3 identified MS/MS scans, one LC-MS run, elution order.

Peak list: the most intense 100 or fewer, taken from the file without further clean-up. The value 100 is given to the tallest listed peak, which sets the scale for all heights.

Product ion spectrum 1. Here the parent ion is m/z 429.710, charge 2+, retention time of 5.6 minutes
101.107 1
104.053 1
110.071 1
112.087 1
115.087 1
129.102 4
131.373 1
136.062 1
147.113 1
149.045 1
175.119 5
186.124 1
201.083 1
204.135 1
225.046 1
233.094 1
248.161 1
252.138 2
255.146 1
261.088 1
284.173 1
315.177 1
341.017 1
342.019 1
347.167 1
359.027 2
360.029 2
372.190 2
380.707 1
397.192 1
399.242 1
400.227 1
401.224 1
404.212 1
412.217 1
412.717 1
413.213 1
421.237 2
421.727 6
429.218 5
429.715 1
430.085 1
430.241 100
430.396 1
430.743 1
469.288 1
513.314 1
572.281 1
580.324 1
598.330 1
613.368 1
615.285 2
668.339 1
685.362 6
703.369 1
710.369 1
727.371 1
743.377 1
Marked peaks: y1 +K at 147.113, y2 +H at 284.173, y4 +GK at 469.288, y5 +E at 598.330, y6 +E at 727.371, b2 +ME at 261.088, y1-H2O at 129.102, y5-H2O at 580.324, a2 at 233.094, imm. K at 101.107, imm. M at 104.053, imm. H at 110.071
Matches:
* MEEGKHK | 0.90
Molecular formula: C35H59N11O12S; Calculated mass: 857.4065 Da; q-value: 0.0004; Measured neutral mass: 857.405 Da

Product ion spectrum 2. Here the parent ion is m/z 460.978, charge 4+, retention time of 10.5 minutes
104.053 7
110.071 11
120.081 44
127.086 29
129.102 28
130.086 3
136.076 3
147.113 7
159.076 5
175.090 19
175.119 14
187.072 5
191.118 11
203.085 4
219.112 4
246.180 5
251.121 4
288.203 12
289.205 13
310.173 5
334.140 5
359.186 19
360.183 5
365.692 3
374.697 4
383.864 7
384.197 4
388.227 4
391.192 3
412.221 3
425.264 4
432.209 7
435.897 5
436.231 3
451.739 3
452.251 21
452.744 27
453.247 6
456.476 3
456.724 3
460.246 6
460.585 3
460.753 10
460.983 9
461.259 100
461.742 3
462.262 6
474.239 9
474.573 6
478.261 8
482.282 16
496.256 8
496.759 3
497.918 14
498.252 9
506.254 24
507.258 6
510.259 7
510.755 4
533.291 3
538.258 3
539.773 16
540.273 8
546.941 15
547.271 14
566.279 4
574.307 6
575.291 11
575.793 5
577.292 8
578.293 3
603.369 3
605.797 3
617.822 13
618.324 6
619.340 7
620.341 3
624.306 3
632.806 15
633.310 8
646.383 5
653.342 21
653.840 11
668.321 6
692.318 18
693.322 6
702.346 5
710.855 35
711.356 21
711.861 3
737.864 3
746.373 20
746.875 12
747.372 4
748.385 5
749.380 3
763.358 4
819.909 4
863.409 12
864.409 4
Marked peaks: y1 +R at 175.119, y2 +L at 288.203, y3 +H at 425.264, y4 +G at 482.282, y5 +H at 619.340, y5++ at 310.173, y6 +E at 748.385, y6++ at 374.697, y7 +D at 863.409, y7++ at 432.209, y8++ +K at 496.256, y9++ +S at 539.773, y9+++ at 360.183, y10++ +A at 575.291, y10+++ at 383.864, y11++ +D at 632.806, y12++ +A at 668.321, b3 +RAM at 359.186, b4 +F at 506.254, b5 +A at 577.292, b6 +D at 692.318, b7 +A at 763.358, y6-H2O++ at 365.692, y10-H2O++ at 566.279, b10-H2O++ at 538.258, a4 at 478.261, prec-H2O++++ at 456.476, prec-NH3++++ at 456.724, internal AS at 159.076, internal AM-CO at 175.090, internal AD at 187.072, internal FA-CO at 191.118, internal AM at 203.085, internal FA at 219.112, internal FAD at 334.140, imm. M at 104.053, imm. H at 110.071, imm. F at 120.081, y10+++ M+1 at 384.197, y8++ M+1 at 496.759, b4 M+1 at 507.258, y9++ M+1 at 540.273, y10++ M+1 at 575.793, b5 M+1 at 578.293, y5 M+1 at 620.341, y11++ M+1 at 633.310, b6 M+1 at 693.322, y7 M+1 at 864.409
Matches:
* RAMFADASKDEHGHLR | 0.99
Molecular formula: C77H121N27O24S; Calculated mass: 1839.8798 Da; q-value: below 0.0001; Measured neutral mass: 1839.883 Da

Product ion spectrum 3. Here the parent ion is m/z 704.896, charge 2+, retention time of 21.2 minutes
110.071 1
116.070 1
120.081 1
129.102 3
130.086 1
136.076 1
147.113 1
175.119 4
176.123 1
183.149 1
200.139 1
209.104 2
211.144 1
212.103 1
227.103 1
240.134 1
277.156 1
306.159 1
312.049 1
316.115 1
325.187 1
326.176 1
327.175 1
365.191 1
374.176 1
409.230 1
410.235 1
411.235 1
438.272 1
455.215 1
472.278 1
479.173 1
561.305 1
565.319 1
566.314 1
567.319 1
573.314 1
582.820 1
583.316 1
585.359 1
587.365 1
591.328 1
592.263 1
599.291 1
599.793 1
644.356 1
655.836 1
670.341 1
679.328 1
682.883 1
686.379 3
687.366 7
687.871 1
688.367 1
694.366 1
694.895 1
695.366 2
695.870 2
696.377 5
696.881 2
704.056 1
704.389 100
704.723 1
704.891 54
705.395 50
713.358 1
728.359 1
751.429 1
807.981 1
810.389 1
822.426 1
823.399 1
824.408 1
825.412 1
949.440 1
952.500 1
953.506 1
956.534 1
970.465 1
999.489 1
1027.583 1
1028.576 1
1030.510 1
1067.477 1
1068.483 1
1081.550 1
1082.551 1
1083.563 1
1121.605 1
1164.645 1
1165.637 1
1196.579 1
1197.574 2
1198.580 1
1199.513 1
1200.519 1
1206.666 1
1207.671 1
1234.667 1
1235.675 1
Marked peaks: y1 +R at 175.119, y4 +WIL at 587.365, y9++ at 591.328, b3 +NIH at 365.191, b7 at 822.426, b9 +WI at 1121.605, b9++ at 561.305, b10 +L at 1234.667, y7-NH3 at 956.534, y8-NH3 at 1027.583, y9-NH3 at 1164.645, y9-NH3++ at 582.820, a2 at 200.139, a10 at 1206.666, prec-NH3++ at 696.377, prec++ at 704.891, imm. H at 110.071, y1 M+1 at 176.123, y9-NH3++ M+1 at 583.316, prec-NH3++ M+1 at 696.881, prec++ M+1 at 705.395, a10 M+1 at 1207.671, b10 M+1 at 1235.675
Matches:
* NIHATREWILR | 0.99
Molecular formula: C63H101N21O16; Calculated mass: 1407.7735 Da; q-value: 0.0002; Measured neutral mass: 1407.777 Da

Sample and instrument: The analysed material came from Akkermansia muciniphila ATCC BAA-835. Conditions of this sample: strain: MucT (ATCC BAA-835); material: cells; medium: basal medium; treatment: vehicle control; time: 21 h. Digestion enzyme: trypsin. Fragment spectra were generated by HCD and measured on Orbitrap Exploris 480.